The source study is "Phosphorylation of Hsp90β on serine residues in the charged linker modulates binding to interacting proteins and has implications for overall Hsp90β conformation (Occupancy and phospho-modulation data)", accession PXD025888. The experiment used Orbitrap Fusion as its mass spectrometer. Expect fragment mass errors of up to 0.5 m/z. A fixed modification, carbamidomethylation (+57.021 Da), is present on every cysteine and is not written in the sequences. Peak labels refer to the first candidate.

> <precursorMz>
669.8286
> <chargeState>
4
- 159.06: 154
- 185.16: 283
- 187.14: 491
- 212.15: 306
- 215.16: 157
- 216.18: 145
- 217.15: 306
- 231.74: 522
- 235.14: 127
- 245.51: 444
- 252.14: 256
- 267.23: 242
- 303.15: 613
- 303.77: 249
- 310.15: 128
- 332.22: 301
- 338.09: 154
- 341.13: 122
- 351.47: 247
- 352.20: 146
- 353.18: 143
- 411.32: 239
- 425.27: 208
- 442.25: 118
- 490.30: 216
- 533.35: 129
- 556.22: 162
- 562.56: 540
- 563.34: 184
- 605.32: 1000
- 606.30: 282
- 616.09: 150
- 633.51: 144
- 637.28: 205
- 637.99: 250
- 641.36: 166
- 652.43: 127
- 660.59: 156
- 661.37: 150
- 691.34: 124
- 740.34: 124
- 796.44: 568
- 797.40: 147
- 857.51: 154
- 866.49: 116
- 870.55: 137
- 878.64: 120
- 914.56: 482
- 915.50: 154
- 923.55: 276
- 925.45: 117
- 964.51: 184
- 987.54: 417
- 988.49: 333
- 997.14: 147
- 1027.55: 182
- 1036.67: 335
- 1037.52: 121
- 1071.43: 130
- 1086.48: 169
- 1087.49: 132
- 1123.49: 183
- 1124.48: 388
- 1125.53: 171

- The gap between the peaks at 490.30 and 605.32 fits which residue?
  That is a gap of 115.02, so it matches aspartate (D) (residue mass 115.03).

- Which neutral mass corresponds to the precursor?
  2675.285 Da, from (m/z − 1.00728) × 4.

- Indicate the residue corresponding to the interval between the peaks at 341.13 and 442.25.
  Measured gap 101.12 versus residue mass 101.05: a match to threonine (T).

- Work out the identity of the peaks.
  y2+ +GK[+8.0142] (212.15) | y3+ +E (341.13) | y4+ +T (442.25) | y5+ +N (556.22) | y15++ (914.56) | y17++ +PF (1036.67) | b4+ (490.30) | b4++ (245.51) | b5+ +D (605.32) | b5++ (303.15) | b14++ (866.49) | b15++ +N (923.55) | b16++ +F (997.14) | b14-H2O++ (857.51) | b7++ or y4-NH3+ (425.27) | b5+ isotope (606.30)

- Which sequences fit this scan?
  R[+10.0083]VSHDPFAQQR[+10.0083]PYENFQNTEGK[+8.0142]
Reliability: high

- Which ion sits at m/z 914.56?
  m/z 914.56 is due to y15++, that is, the last 15 residues (AQQRPYENFQNTEGK), charge 2+.

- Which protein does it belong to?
  Receptor-interacting serine/threonine-protein kinase 1 (RIPK1, Q13546), residues 414 to 435.

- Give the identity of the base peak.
  m/z 605.32 is assigned as b5+, that is, the first 5 residues (RVSHD), charge 1+.

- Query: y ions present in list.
  y2, y3, y4, y5, y15 and y17.